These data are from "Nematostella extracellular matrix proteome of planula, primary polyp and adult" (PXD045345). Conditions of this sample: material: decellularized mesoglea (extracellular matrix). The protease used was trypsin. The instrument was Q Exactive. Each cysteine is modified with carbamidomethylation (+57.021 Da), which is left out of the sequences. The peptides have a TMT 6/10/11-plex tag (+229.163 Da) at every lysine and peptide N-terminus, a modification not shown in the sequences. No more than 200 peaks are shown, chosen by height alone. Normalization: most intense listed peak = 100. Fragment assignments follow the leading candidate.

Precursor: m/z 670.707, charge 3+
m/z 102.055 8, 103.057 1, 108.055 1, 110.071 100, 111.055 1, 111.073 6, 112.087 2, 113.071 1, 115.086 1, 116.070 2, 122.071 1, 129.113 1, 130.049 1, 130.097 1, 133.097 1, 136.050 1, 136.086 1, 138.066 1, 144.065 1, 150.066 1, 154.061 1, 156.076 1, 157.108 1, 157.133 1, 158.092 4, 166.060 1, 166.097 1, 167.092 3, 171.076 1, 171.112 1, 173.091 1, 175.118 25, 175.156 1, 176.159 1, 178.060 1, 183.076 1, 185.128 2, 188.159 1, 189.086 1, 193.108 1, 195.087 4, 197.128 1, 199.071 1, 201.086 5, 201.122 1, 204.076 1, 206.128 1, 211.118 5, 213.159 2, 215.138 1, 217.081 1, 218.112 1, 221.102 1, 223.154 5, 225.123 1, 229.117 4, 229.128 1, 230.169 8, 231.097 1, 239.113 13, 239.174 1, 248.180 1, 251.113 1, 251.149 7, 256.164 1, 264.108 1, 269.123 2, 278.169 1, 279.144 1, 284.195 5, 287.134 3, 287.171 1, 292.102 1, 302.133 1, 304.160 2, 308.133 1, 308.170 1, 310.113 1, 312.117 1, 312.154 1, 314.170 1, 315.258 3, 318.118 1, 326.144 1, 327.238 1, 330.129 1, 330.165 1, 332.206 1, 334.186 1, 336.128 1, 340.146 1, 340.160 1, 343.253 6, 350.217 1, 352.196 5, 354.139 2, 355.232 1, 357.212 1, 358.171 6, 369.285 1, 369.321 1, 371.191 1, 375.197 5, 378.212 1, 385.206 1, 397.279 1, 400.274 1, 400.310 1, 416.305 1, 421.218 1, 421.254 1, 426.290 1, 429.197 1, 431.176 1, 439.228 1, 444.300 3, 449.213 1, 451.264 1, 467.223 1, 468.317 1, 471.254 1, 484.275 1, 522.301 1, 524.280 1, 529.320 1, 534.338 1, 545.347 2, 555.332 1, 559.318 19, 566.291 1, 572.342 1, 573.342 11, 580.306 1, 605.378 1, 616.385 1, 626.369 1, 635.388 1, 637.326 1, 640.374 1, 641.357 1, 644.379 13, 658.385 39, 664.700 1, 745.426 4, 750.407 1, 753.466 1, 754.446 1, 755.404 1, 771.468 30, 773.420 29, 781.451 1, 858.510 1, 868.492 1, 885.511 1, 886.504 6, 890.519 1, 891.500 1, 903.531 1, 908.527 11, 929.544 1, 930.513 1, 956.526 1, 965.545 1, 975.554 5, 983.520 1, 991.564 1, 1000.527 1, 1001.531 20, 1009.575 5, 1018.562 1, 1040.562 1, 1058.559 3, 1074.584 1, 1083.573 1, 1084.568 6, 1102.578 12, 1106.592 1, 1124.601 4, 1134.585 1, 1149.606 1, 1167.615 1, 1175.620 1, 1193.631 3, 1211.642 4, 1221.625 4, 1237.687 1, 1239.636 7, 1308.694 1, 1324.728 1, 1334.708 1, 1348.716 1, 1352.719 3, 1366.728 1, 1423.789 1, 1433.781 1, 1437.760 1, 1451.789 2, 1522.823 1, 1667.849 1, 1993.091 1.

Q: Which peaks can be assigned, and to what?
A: 175.118 y(1) +R, 304.160 y(2) +E, 375.197 y(3) +A, 559.318 y(5) +AI, 658.385 y(6) +V, 771.468 y(7) +L, 908.527 y(8) +H, 1009.575 y(9) +T, 1124.601 y(10) +D, 1237.687 y(11) +I, 1366.728 y(12) +E, 1437.760 y(13) +A, 1667.849 y(15) +TE, 343.253 b(1) +L, 444.300 b(2) +T, 573.342 b(3) +E, 644.379 b(4) +A, 773.420 b(5) +E, 886.504 b(6) +I, 1001.531 b(7) +D, 1102.578 b(8) +T, 1239.636 b(9) +H, 1352.719 b(10) +L, 1451.789 b(11) +V, 1522.823 b(12) +A, 157.108 y(1)-H2O, 158.092 y(1)-NH3, 287.134 y(2)-NH3, 358.171 y(3)-NH3, 471.254 y(4)-NH3, 640.374 y(6)-H2O, 641.357 y(6)-NH3, 754.446 y(7)-NH3, 890.519 y(8)-H2O, 891.500 y(8)-NH3, 991.564 y(9)-H2O, 1106.592 y(10)-H2O, 1348.716 y(12)-H2O, 426.290 b(2)-H2O, 555.332 b(3)-H2O, 626.369 b(4)-H2O, 755.404 b(5)-H2O, 868.492 b(6)-H2O, 983.520 b(7)-H2O, 1084.568 b(8)-H2O, 1221.625 b(9)-H2O, 1334.708 b(10)-H2O, 1433.781 b(11)-H2O, 315.258 a(1), 416.305 a(2), 545.347 a(3), 616.385 a(4), 745.426 a(5), 858.510 a(6), 1074.584 a(8), 1211.642 a(9), 1324.728 a(10), 1423.789 a(11), 664.700 precursor-H2O+++, 157.133 internal-AI-CO, 171.112 internal-VA, 173.091 internal-EA-CO, 183.076 internal-EA-H2O, 185.128 internal-AI, 189.086 internal-DT-CO, 199.071 internal-DT-H2O, 201.086 internal-EA, 201.122 internal-ID-CO, 211.118 internal-TH-CO, 213.159 internal-LV, 217.081 internal-DT, 221.102 internal-TH-H2O, 223.154 internal-HL-CO, 229.117 internal-ID, 231.097 internal-TE, 239.113 internal-TH, 251.149 internal-HL, 256.164 internal-AIA, 284.195 internal-LVA, 302.133 internal-TEA, 312.117 internal-EAE-H2O, 312.154 internal-IDT-H2O, 314.170 internal-AEI, 330.129 internal-EAE, 330.165 internal-IDT, 334.186 internal-THL-H2O, 336.128 internal-DTH-H2O, 350.217 internal-HLV, 352.196 internal-THL, 354.139 internal-DTH, 355.232 internal-VAIA, 385.206 internal-AIAE, 397.279 internal-LVAI, 421.254 internal-HLVA, 429.197 internal-AEID, 431.176 internal-TEAE, 451.264 internal-THLV, 467.223 internal-IDTH, 102.055 E immonium, 110.071 H immonium, 112.087 R-NH3 immonium, 129.113 R immonium, 230.169 cleaved tag, 103.057 E immonium M+1, 111.073 H immonium M+1

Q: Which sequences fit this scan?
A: LTEAEIDTHLVAIAER
Conf.: very strong

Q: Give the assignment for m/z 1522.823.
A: m/z 1522.823 is assigned as b(12), that is, the first 12 residues (LTEAEIDTHLVA), charge 1+.

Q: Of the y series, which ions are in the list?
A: y1, y2, y3, y5, y6, y7, y8, y9, y10, y11, y12, y13 and y15.

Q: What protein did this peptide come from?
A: Proteasome subunit alpha type (NEMVEDRAFT_v1g238636, A7RIX7), residues 230 to 245.